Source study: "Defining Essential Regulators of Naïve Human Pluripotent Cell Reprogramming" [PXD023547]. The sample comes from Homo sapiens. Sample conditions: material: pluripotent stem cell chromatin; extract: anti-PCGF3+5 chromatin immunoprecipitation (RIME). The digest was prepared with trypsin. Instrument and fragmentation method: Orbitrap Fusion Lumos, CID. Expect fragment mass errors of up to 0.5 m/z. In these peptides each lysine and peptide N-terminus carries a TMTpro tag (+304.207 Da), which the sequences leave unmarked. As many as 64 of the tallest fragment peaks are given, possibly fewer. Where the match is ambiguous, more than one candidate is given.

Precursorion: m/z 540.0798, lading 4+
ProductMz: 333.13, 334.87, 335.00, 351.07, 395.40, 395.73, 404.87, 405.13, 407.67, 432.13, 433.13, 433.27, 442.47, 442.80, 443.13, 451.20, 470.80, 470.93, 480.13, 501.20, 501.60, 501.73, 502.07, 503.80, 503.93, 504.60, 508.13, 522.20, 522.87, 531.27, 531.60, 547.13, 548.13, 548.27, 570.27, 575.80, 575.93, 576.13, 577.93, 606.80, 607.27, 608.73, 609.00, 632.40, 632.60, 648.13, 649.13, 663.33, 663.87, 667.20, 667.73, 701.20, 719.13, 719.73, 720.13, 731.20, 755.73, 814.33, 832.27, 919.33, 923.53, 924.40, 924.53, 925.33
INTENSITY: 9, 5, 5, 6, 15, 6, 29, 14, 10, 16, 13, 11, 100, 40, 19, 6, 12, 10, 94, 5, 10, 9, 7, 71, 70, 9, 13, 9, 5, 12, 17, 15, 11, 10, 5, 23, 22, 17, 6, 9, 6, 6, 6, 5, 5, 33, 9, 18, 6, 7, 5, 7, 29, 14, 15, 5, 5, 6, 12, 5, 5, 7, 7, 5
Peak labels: 333.13 y3; 432.13 y4; 442.80 b7^3; 501.60 b4^2; 503.93 b9^3; 547.13 y5; 576.13 b11^3; 606.80 b6^2; 648.13 y6; 649.13 y6 M+1; 663.33 b7^2; 719.13 y7; 719.73 b8^2; 832.27 y8
Suggested sequence: HGKAPILIATDVASR, very strong, 98%
PTMs: only the fixed ones | Elemental formula: C84[13C]14H167N23[15N]4O26 | Matched intensity: 30% | Bonds covered: 8 of 14 | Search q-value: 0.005 | Source protein: Probable ATP-dependent RNA helicase DDX5 (DDX5, P17844) | Protein positions: 389-403 | Species: Homo sapiens | Precursor neutral mass: 2156.290 Da